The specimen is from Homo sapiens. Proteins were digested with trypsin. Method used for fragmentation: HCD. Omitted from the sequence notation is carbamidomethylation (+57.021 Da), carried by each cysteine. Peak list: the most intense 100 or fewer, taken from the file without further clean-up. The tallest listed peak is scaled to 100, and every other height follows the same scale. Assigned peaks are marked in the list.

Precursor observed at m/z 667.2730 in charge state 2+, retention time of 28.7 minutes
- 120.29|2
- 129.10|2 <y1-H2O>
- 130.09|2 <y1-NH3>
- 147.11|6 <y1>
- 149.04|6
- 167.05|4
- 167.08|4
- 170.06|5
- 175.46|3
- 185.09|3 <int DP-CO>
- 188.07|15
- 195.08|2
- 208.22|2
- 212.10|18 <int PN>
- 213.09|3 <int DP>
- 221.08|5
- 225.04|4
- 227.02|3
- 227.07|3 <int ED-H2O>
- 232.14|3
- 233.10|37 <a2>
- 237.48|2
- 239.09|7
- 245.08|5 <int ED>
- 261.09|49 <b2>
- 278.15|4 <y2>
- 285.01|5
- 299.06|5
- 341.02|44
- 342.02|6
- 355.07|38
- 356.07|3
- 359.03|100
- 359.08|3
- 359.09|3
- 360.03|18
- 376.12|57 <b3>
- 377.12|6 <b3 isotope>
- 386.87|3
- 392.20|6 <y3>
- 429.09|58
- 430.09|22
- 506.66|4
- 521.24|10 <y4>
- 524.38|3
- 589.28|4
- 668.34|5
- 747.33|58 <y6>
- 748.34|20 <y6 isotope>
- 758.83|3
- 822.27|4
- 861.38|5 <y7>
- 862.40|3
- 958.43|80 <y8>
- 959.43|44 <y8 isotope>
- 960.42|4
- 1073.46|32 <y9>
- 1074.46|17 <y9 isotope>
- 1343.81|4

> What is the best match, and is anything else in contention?
MEDPNPEENMK
Est. probability: 0.99

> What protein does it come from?
Zinc finger protein 576 (ZNF576, Q9H609), residues 1 to 11.

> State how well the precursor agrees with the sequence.
Using the theoretical m/z of 667.2736, one obtains an error of -0.9 ppm.

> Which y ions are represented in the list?
y1, y2, y3, y4, y6, y7, y8 and y9.

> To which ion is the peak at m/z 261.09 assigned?
m/z 261.09 is assigned as b2, that is, the first 2 residues (ME), charge 1+.